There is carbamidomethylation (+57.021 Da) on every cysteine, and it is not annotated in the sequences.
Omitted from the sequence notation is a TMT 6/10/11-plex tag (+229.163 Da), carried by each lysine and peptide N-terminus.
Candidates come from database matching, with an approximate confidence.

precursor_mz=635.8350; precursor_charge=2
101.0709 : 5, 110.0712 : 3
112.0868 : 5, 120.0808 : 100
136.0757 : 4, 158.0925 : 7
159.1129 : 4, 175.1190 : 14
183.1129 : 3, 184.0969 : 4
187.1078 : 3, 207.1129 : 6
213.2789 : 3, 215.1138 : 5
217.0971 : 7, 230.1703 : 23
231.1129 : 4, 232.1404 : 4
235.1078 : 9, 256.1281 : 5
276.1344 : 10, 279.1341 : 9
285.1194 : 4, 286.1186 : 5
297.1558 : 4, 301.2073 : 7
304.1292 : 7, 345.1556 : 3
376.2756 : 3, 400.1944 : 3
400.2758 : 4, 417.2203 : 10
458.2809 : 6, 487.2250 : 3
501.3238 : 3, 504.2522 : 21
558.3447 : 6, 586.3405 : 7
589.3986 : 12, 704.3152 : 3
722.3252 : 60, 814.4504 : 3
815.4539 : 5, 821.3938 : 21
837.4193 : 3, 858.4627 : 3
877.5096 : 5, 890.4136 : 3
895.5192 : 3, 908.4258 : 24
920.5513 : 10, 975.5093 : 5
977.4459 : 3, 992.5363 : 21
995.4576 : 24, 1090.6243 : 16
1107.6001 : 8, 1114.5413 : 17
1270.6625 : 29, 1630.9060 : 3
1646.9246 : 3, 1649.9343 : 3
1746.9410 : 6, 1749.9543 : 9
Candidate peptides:
1. AVTGYRDPY - moderate
Precursor neutral mass: 1269.655 Da
Peak annotations:
mz,ion
112.0868,imm R-NH3
136.0757,imm Y
230.1703,intact tag
279.1341,y2+
301.2073,b1+
400.2758,b2+
501.3238,b3+
558.3447,b4+
877.5096,b6+
975.5093,b7-NH3+
992.5363,b7+
1270.6625,precursor+

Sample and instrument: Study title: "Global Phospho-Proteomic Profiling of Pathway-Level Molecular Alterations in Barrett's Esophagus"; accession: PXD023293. Species sampled: Homo sapiens. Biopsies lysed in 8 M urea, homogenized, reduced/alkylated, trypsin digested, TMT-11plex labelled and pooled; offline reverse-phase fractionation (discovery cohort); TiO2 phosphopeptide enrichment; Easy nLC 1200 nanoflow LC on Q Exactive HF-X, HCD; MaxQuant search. Cleaved with trypsin. Instrument of acquisition: Q Exactive HF-X. Charge deconvolution was applied to those fragments whose charge was readable.